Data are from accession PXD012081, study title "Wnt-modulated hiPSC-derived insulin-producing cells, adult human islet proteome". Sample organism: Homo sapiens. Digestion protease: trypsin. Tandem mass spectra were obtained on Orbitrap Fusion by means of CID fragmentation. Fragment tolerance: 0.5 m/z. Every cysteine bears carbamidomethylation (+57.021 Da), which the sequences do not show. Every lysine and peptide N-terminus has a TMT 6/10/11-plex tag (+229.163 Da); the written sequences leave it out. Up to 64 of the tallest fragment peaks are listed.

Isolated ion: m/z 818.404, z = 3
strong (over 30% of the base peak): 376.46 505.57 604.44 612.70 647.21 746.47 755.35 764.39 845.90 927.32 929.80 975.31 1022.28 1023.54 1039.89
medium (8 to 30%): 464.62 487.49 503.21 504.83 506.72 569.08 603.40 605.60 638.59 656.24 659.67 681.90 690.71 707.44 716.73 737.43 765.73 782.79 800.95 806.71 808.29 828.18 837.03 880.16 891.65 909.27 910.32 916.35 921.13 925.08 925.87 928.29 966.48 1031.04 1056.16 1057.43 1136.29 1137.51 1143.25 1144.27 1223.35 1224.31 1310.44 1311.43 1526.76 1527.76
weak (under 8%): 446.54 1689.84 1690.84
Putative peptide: AYQDTTLNSSSEYCVEK
Confidence: very high, 99%
Formula: C99[13C]8H167N23[15N]2O38S
Monoisotopic mass: 2452.1834 Da
Explained intensity: 50%
Cleavages seen: 10 of 16
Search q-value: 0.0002
Observed mass: 2452.190 Da
Order not fixed by the main ion series: A1-T5, T6-L7, S11-E12
Fragment matches: 376.46: y1; 505.57: y2; 604.44: y3; 764.39: y4; 927.32: y5; 659.67: y9^2; 716.73: y10^2; 808.29: b5; 1022.28: b7; 569.08: b8^2; 612.70: b9^2; 1310.44: b10; 656.24: b10^2; 1526.76: b12; 1689.84: b13; 925.87: b14^2; 975.31: b15^2; 1039.89: b16^2; 603.40: b9-H2O^2; 916.35: b14-H2O^2; 707.44: b4 or y10-H2O^2; 506.72: y2 iso1; 605.60: y3 iso1; 928.29: y5 iso1; 1311.43: b10 iso1; 1527.76: b12 iso1; 1690.84: b13 iso1